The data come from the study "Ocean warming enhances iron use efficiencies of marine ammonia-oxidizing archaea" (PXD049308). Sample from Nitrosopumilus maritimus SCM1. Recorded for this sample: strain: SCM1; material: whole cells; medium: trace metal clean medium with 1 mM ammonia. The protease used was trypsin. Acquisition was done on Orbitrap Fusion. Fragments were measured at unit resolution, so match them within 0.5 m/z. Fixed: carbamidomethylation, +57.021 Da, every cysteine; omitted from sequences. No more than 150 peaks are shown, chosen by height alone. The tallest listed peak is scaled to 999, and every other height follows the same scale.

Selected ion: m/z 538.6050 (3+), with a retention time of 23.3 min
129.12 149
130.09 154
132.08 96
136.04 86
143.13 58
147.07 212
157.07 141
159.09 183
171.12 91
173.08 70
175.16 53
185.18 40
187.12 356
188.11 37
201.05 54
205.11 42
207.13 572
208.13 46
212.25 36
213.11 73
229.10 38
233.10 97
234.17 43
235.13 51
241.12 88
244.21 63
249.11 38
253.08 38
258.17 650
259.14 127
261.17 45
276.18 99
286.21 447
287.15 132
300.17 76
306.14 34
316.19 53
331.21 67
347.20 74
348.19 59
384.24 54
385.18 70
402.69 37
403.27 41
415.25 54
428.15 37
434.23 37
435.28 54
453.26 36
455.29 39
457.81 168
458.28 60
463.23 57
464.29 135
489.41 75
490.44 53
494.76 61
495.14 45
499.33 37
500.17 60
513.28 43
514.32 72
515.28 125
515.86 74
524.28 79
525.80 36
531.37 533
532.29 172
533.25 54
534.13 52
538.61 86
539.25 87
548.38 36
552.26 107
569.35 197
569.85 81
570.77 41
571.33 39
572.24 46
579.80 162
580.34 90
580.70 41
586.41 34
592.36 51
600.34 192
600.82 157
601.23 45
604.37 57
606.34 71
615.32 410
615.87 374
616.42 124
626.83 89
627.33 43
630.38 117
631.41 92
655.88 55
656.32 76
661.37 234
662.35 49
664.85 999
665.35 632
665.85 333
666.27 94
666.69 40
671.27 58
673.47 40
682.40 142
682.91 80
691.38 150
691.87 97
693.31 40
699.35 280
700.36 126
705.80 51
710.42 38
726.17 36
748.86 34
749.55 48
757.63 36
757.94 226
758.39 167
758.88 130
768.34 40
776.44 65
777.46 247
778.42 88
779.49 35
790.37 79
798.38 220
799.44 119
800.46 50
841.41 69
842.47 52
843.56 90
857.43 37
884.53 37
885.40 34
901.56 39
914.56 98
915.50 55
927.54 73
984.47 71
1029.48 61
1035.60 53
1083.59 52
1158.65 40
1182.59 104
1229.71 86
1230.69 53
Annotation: y1-H2O = 129.12; y1-NH3 = 130.09; y1 = 147.07; immonium W = 159.09; a2 = 258.17; y2 = 276.18; b2 = 286.21; y3 = 347.20; b3 = 385.18; y4 = 434.23; y8 2+ = 457.81; y9 2+ = 515.28; y5 = 531.37; y5 isotope = 532.29; y10 2+ = 579.80; y11 2+ = 615.32; y6 = 630.38; y12 2+ = 664.85; b6-H2O = 682.40; y13 2+ = 757.94; y7 = 777.46; y7 isotope = 778.42; y8 = 914.56; y8 isotope = 915.50; b8 = 984.47; y9 = 1029.48; b9 = 1083.59; y10 = 1158.65; y11 = 1229.71; y11 isotope = 1230.69
Leading candidate: VWVAEDHFVPSAEK
Chance of being right: 99%
Other contenders: n/a
Molecular formula: C75H108N18O22
Calculated mass: 1612.7886 Da
Mass error: +2.9 ppm
Share of listed intensity explained: 36%
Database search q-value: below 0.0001
Source protein: 3-isopropylmalate dehydratase large subunit (leuC, A9A5B7)
Protein's organism: Nitrosopumilus maritimus
Residues whose order the peaks leave open: none